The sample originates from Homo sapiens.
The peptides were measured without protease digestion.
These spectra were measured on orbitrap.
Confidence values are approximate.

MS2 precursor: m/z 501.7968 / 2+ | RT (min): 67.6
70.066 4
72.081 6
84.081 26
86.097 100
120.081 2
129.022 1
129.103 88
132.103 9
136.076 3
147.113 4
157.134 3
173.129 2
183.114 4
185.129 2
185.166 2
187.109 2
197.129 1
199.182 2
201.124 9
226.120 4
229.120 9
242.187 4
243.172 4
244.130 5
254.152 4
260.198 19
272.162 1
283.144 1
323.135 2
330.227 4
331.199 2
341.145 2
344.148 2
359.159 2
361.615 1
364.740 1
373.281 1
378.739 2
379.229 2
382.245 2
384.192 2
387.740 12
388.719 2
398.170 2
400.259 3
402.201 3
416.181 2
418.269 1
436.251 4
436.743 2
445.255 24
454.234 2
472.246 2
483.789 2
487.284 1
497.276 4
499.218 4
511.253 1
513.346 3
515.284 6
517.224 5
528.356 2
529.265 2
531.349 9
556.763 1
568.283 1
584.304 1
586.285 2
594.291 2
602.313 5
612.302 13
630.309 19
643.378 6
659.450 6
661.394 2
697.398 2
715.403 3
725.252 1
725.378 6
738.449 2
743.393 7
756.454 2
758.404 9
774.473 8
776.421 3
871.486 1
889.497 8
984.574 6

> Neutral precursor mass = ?
First m/z − 1.00728, then × 2: 1001.579 Da.

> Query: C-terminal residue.
Leucine or isoleucine, i.e. L/I.

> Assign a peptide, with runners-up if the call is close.
IDDKGTIKL 0.99

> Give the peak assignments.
{"immonium K-17": 84.081, "immonium L/I": 86.097, "y1": 132.103, "a2": 201.124, "b2": 229.120, "y2-18": 242.187, "y2-17": 243.172, "internal DK": 244.130, "internal GTI-18": 254.152, "y2": 260.198, "internal GTI": 272.162, "y6^2": 330.227, "b3": 344.148, "internal DDK": 359.159, "y3": 373.281, "y7-18^2": 378.739, "y7-17^2": 379.229, "y7^2": 387.740, "internal KGTI": 400.259, "internal DKGT": 402.201, "internal DDKG": 416.181, "b8^2": 436.251, "y8-17^2": 436.743, "y8^2": 445.255, "b4-18": 454.234, "b4": 472.246, "b5-18": 511.253, "y5-18": 513.346, "b5": 529.265, "y5": 531.349, "a6": 602.313, "b6-18": 612.302, "b6": 630.309, "y6": 659.450, "a7": 715.403, "b7-18": 725.378, "b7": 743.393, "y7-18": 756.454, "y7": 774.473, "b8": 871.486, "y8": 889.497}

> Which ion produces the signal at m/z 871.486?
Ion b8 is the peak at m/z 871.486: the first 8 residues (IDDKGTIK), charge 1+.

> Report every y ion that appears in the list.
y1, y2, y3, y5, y6, y7 and y8.

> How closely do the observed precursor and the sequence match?
The m/z should be 501.7951 in theory, so the error is +3.3 ppm.